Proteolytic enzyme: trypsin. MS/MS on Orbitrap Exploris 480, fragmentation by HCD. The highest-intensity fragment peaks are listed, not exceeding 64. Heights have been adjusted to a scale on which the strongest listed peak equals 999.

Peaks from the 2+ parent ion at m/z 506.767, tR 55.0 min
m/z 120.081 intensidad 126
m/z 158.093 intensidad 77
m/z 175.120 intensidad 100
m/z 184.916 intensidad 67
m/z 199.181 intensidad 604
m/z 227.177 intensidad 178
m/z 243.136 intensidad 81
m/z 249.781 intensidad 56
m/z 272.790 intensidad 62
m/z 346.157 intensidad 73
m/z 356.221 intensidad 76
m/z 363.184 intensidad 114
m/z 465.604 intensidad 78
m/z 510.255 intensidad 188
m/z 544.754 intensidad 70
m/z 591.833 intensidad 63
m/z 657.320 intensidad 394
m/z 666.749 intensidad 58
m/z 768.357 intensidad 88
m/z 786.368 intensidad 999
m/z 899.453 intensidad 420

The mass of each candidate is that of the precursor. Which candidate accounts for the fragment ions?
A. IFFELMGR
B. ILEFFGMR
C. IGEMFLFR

(B)

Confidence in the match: 99%
Ions assigned:
175.120,y1
363.184,y3
510.255,y4
657.320,y5
786.368,y6
899.453,y7
227.177,b2
356.221,b3
158.093,y1-17
346.157,y3-17
768.357,y6-18
199.181,a2
243.136,LE internal
120.081,imm F